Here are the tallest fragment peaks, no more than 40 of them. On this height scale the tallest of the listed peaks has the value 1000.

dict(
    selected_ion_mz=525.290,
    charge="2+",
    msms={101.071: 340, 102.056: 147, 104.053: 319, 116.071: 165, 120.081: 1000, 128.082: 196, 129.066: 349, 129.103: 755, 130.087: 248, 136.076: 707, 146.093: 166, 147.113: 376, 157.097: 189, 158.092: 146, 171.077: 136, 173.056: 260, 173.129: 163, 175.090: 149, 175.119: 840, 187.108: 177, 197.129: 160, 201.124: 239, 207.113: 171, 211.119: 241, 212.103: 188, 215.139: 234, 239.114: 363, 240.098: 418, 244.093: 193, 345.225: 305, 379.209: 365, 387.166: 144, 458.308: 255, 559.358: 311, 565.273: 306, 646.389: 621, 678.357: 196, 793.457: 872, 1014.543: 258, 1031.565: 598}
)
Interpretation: QQFSTLAVR
Match confidence: confident
Formula: C46H76N14O14
Explained intensity: 45%
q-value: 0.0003
Protein match: Glutamine and serine-rich protein 1 (QSER1, Q2KHR3)
Precursor neutral mass: 1048.565 Da
Order not shown by the fragments: A7-V8
Marked peaks: {"120.081": "immonium F", "793.457": "y7", "175.119": "y1", "646.389": "y6", "240.098": "b2-NH3", "239.114": "b2-H2O", "101.071": "a1", "559.358": "y5", "345.225": "y3", "458.308": "y4", "215.139": "internal-TL", "197.129": "internal-TL-H2O", "158.092": "y1-NH3", "387.166": "b3-NH3"}

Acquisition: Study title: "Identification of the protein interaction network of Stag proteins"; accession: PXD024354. Species: Homo sapiens. The sample: strain: HCT116 RAD21-mAID-mClover OsTIR1; material: chromatin-bound protein immunoprecipitate. Digestion was done with trypsin. The mass spectrometer was Q Exactive. Note that fragments of known charge are reported as if singly charged.